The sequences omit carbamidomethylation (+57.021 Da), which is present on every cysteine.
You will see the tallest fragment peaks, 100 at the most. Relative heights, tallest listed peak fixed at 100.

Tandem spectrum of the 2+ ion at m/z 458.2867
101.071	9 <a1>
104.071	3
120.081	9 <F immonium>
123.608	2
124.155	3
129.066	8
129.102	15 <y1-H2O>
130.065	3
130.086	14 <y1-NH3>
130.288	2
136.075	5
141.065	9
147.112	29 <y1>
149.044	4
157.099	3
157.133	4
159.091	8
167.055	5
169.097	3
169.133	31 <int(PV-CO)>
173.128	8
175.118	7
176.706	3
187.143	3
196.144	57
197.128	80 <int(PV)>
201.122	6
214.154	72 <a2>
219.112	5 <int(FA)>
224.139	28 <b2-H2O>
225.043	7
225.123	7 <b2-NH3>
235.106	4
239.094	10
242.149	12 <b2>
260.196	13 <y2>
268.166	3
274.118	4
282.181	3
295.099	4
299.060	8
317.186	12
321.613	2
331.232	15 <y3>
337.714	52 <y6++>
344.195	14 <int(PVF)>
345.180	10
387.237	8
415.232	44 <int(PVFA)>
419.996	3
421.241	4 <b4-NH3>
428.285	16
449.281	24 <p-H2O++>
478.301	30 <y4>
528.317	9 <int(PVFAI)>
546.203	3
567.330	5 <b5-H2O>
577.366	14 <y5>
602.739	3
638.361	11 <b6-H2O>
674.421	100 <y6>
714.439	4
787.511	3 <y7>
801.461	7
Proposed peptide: QLPVFAIK
Confidence in the match: confident
Modified residues: none
Elemental formula: C45H74N10O10
Calculated monoisotopic mass: 914.5589 Da
Mass error: -0.1 ppm
Intensity explained: 72%
Bond coverage: 7 of 7
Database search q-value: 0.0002
Observed mass: 914.559 Da

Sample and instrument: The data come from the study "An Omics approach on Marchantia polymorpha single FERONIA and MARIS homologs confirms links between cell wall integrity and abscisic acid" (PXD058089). The sample under study is from Marchantia polymorpha. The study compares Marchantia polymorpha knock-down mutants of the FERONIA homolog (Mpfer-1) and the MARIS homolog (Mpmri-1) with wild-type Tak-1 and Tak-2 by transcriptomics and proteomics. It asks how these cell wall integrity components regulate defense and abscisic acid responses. Sample conditions: run type: fraction series; material: thallus with rhizoids; pooled conditions: Tak-1, Tak-2, Mpfer-1, Mpmri-1; extract: strong cation exchange fractionation; fraction: SCX fraction 6. Protein cleavage by trypsin. Acquisition details: instrument Q Exactive Plus, fragmentation HCD.